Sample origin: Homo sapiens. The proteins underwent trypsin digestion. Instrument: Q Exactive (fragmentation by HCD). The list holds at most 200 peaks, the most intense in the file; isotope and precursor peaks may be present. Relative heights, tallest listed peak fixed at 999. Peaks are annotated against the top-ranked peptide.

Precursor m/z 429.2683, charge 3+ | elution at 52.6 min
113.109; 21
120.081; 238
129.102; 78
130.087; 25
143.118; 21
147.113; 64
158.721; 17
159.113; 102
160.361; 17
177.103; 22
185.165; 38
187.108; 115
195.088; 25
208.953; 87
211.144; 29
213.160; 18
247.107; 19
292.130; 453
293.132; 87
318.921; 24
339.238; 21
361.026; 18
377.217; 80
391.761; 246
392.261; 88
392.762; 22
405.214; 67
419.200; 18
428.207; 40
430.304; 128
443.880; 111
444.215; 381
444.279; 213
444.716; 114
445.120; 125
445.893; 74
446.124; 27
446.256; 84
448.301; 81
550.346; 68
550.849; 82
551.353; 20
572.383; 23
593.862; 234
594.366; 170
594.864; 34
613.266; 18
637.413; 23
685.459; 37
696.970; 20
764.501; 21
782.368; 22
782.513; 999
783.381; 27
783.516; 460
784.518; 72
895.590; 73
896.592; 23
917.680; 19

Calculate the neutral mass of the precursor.
That works out to 1284.783 Da: (m/z − 1.00728) × 3.

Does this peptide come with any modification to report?
No reportable modification.

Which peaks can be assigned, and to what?
147.113 = y1 +K, 444.279 = y4 +PTV, 572.383 = y5 +K, 685.459 = y6 +L, 782.513 = y7 +P, 391.761 = y7++, 895.590 = y8 +I, 448.301 = y8++, 550.346 = y10++ +GF, 593.862 = y11++ +S, 187.108 = b2 +VS, 129.102 = y1-H2O, 130.087 = y1-NH3, 764.501 = y7-H2O, 159.113 = a2, 211.144 = int. IP, 292.130 = int. SGF, 339.238 = int. PLK, 405.214 = int. SGFI, 120.081 = immonium F, 293.132 = int. SGF iso1, 392.261 = y7++ iso1, 392.762 = y7++ iso2, 550.849 = y10++ iso1, 551.353 = y10++ iso2, 594.366 = y11++ iso1, 594.864 = y11++ iso2, 783.516 = y7 iso1, 784.518 = y7 iso2, 896.592 = y8 iso1

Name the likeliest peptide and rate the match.
VSGFIPLKPTVK
Probability correct: 99%

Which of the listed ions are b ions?
b2.